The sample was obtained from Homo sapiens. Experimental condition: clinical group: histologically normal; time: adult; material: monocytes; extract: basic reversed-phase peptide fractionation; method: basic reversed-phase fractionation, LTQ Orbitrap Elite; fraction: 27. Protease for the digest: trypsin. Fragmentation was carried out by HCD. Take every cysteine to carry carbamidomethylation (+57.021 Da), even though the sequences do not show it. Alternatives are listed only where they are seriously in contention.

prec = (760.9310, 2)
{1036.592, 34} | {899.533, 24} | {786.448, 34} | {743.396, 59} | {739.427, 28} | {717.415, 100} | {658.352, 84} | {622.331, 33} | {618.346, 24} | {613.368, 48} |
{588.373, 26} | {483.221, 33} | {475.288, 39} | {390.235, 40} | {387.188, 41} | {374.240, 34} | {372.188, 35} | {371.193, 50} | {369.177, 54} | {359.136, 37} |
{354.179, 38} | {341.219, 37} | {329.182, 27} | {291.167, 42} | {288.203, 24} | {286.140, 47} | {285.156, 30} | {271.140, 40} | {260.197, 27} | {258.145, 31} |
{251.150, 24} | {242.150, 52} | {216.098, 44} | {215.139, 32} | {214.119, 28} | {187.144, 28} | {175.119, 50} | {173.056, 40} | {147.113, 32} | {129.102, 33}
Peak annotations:
- y1 +K, 147.113
- y6, 658.352
- y7 +K, 786.448
- y8 +L, 899.533
- y9 +H, 1036.592
- b2 +[Carbamyl]-GI, 214.119
- b3 +G, 271.140
- b4 +T, 372.188
- b6 +LH, 622.331
- y1-H2O, 129.102
- y2-NH3, 258.145
- b4-H2O, 354.179
Best hit: [Carbamyl]-GIGTLHLKPTANQK
How sure: near certain, 99%
Error: +0.2 ppm | Protein match: Nuclear pore complex protein Nup50 (NUP50, Q9UKX7) | Species: Homo sapiens | Observed mass: 1519.847 Da | Stretches of unproven order: G1-I2, P9-Q13